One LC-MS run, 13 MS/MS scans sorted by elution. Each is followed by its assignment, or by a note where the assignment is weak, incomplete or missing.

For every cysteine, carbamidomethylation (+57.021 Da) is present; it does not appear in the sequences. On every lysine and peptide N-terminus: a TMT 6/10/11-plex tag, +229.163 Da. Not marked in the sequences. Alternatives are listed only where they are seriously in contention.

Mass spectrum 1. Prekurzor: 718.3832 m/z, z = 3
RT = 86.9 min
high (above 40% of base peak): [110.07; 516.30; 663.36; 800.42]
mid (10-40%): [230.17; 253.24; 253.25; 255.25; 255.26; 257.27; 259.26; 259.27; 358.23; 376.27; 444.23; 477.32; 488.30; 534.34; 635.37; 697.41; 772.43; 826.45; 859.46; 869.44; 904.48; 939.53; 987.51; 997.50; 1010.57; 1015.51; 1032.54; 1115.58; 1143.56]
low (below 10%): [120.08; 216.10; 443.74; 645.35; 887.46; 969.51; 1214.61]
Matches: {"QGTFHSQQALEYGTK": "confident"}
Annotated peaks:
imm(H): 110.07
imm(F): 120.08
SQ internal: 216.10
whole tag: 230.17
b1: 358.23
y1: 376.27
b6^2: 444.23
y2: 477.32
a3: 488.30
b3: 516.30
y3: 534.34
a4: 635.37
b4-18: 645.35
b4: 663.36
y4: 697.41
a5: 772.43
b5: 800.42
y5: 826.45
a6: 859.46
b6-18: 869.44
b6: 887.46
y6: 939.53
b7-18: 997.50
y7: 1010.57
b7: 1015.51
a8: 1115.58
b8: 1143.56
b9: 1214.61

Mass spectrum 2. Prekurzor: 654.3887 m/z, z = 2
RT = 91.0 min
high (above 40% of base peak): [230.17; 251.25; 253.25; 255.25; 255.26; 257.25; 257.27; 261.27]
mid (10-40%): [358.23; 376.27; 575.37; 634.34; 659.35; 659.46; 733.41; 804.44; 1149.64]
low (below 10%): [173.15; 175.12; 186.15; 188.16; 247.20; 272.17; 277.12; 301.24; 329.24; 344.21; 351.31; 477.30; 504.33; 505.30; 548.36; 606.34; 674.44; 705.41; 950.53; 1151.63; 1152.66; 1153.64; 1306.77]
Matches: {"QFEVAQK": "probable"}
Annotated peaks:
whole tag: 230.17
b1: 358.23
y1: 376.27
a2: 477.30
y2: 504.33
b2: 505.30
y3: 575.37
a3: 606.34
b3: 634.34
y4: 674.44
a4: 705.41
b4: 733.41
b5: 804.44

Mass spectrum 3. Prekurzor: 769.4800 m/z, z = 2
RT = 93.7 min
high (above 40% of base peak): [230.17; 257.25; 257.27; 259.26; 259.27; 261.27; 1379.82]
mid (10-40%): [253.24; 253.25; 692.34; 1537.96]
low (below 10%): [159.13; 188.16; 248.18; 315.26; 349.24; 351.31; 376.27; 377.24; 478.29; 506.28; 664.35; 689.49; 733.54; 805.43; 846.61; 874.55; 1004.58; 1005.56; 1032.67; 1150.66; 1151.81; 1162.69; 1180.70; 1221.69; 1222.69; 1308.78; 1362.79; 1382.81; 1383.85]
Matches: {"FEGELKK": "probable"}
Annotated peaks:
whole tag: 230.17
a1: 349.24
y1: 376.27
b1: 377.24
a2: 478.29
b2: 506.28
a4: 664.35
b4: 692.34
y2: 733.54
b5: 805.43
y3: 846.61
y5: 1032.67
b6: 1162.69
prec: 1537.96

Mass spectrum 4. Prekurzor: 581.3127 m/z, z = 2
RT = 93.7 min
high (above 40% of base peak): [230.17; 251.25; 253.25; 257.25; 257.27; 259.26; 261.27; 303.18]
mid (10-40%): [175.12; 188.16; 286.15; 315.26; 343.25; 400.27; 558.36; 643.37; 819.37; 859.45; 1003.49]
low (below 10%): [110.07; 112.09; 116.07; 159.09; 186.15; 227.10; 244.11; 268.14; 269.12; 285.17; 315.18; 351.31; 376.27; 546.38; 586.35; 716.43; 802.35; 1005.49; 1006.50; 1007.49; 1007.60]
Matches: {"IGWGTDQR": "confident"}
Annotated peaks:
imm(R-17): 112.09
imm(W): 159.09
y1: 175.12
whole tag: 230.17
y2-18: 285.17
y2-17: 286.15
y2: 303.18
a1: 315.26
b1: 343.25
b2: 400.27
a3: 558.36
b3: 586.35
b4: 643.37
y7-17: 802.35
y7: 819.37
b6: 859.45

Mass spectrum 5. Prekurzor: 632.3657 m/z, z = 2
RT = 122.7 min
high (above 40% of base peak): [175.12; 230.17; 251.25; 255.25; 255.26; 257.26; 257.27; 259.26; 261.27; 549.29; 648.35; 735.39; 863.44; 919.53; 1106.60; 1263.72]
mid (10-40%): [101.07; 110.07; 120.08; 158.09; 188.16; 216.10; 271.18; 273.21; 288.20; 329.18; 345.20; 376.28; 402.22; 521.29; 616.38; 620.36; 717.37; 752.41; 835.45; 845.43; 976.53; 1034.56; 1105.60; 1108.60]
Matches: {"DGFVSQIIR": "confident"}
Annotated peaks:
imm(Q): 101.07
imm(F): 120.08
y1-17: 158.09
y1: 175.12
whole tag: 230.17
y2-17: 271.18
y2: 288.20
SQI internal: 329.18
b1: 345.20
b2: 402.22
a3: 521.29
b3: 549.29
y5: 616.38
a4: 620.36
b4: 648.35
b5-18: 717.37
b5: 735.39
a6: 835.45
b6-18: 845.43
b6: 863.44
y8: 919.53
b7: 976.53
prec: 1263.72

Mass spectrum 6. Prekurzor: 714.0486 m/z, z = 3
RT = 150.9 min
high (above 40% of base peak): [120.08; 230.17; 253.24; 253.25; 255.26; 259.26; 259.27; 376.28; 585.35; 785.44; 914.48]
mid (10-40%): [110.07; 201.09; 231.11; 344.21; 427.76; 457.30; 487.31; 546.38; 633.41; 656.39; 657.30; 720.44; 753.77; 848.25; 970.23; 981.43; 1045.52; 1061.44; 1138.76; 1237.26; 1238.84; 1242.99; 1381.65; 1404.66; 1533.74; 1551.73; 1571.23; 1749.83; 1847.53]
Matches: {"NIQAEEMVEFSSGLK": "confident"}
Annotated peaks:
imm(F): 120.08
AE internal: 201.09
whole tag: 230.17
b1: 344.21
y1: 376.28
b2: 457.30
y3: 546.38
b3: 585.35
y4: 633.41
b4: 656.39
y5: 720.44
b5: 785.44
b6: 914.48
b7: 1045.52

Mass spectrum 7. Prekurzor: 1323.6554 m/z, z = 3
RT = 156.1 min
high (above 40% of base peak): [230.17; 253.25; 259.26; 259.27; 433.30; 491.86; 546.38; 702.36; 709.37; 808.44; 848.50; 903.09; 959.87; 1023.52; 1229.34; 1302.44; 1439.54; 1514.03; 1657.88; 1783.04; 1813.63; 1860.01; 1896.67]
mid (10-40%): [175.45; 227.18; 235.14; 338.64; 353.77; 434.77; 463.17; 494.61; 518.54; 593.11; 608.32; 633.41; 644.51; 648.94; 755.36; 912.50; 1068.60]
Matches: {"YSGATVSQPSLVISNAGNSDESFYVCSATNSIGK": "possible"}
Annotated peaks:
whole tag: 230.17
y2: 433.30
y3: 546.38
b4: 608.32
y4: 633.41
b5: 709.37
b6: 808.44
y6: 848.50
b8: 1023.52

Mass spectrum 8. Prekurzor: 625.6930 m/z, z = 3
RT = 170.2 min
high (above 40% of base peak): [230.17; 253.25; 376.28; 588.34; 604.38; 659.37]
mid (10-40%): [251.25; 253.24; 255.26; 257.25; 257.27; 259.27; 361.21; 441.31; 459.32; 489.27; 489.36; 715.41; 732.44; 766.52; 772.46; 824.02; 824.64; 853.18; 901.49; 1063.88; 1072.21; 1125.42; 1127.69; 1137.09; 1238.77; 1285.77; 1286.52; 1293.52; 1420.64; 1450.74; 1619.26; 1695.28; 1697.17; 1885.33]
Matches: {"MQVALEELQDLK": "confident"}
Annotated peaks:
whole tag: 230.17
b1: 361.21
y1: 376.28
b2: 489.27
y2: 489.36
b3: 588.34
y3: 604.38
b4: 659.37
y4-17: 715.41
y4: 732.44
b5: 772.46
b6: 901.49

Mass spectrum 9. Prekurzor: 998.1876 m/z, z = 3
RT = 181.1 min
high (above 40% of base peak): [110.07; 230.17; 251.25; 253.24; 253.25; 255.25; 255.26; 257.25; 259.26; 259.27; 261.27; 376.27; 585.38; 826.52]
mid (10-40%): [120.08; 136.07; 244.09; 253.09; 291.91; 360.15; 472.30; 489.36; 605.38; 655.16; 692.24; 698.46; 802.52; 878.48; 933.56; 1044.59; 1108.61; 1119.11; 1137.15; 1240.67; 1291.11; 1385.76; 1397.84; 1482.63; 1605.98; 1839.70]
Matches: {"IEIIQHDQADNDFYQMAELLK": "probable"}
Annotated peaks:
imm(H): 110.07
imm(F): 120.08
imm(Y): 136.07
whole tag: 230.17
y1: 376.27
b2: 472.30
y2: 489.36
b3: 585.38
b4: 698.46
y5: 802.52
b5: 826.52
y6: 933.56
y7-17: 1044.59

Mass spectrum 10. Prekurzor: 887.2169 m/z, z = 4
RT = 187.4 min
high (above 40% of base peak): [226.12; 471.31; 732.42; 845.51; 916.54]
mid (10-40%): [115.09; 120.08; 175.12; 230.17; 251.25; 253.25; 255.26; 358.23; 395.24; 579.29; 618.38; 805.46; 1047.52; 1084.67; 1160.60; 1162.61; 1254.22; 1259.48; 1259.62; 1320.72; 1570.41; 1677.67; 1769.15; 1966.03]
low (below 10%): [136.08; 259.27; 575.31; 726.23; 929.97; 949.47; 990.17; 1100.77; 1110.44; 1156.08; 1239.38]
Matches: {"QIFNLAIPQIDTNGNEELEIGEFRSLAER": "probable"}
Annotated peaks:
imm(F): 120.08
y1: 175.12
PQ internal: 226.12
whole tag: 230.17
b1: 358.23
b2: 471.31
y5: 575.31
b3: 618.38
b4: 732.42
b5: 845.51
b6: 916.54
y9-17: 1047.52
y10-17: 1160.60

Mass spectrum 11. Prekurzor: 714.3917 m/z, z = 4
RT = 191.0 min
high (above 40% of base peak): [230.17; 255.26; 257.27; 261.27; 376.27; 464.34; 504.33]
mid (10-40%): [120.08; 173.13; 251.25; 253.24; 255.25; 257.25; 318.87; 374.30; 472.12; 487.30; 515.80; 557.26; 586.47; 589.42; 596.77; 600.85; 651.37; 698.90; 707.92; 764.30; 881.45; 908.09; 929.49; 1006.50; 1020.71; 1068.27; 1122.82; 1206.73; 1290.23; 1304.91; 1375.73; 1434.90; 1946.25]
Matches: {"NAKEELGTLIDMTVDDFQK": "probable"}
Annotated peaks:
imm(F): 120.08
whole tag: 230.17
y1: 376.27
y2-17: 487.30
y2: 504.33
b5^2: 515.80
b7^2: 600.85
b8^2: 651.37
b9-18^2: 698.90
b9^2: 707.92
y5: 881.45
b13-17^2: 929.49

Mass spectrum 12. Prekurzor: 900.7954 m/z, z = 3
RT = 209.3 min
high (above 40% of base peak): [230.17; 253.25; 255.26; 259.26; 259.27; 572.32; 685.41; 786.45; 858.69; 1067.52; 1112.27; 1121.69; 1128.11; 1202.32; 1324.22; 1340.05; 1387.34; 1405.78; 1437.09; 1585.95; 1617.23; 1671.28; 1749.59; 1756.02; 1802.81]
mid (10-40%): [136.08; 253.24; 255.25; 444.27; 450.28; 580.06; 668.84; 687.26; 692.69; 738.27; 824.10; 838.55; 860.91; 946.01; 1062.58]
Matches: {"DVAGLTDISDNIMAYLCNEK": "possible"}
Annotated peaks:
imm(Y): 136.08
whole tag: 230.17
b2: 444.27
b4: 572.32
b5: 685.41
b6: 786.45

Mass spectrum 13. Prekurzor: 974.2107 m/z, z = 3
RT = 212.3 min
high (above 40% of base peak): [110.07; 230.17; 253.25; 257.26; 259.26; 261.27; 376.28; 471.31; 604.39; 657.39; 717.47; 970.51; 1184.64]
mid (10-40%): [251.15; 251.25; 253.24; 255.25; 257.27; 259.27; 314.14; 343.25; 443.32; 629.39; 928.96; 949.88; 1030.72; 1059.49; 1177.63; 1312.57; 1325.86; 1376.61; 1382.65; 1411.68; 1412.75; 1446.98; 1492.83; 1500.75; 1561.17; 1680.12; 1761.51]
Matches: {"LQWPTDLTIDPLDDTLHILDK": "probable"}
Annotated peaks:
imm(H): 110.07
whole tag: 230.17
LH internal: 251.15
PTD internal: 314.14
b1: 343.25
y1: 376.28
a2: 443.32
b2: 471.31
y3: 604.39
a3: 629.39
b3: 657.39
y4: 717.47
b6: 970.51
b8: 1184.64
b10: 1412.75

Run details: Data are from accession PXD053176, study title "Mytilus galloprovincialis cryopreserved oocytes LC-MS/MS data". The biological material was derived from Mytilus galloprovincialis. The sample: material: oocytes; multiplexed conditions: seawater control, DMSO 1.5 M, ethylene glycol 1.5 M, each cryoprotectant with flash freezing or monitored slow freezing; fraction: 5. The enzyme used for digestion was trypsin. Spectrometer: LTQ Orbitrap Elite.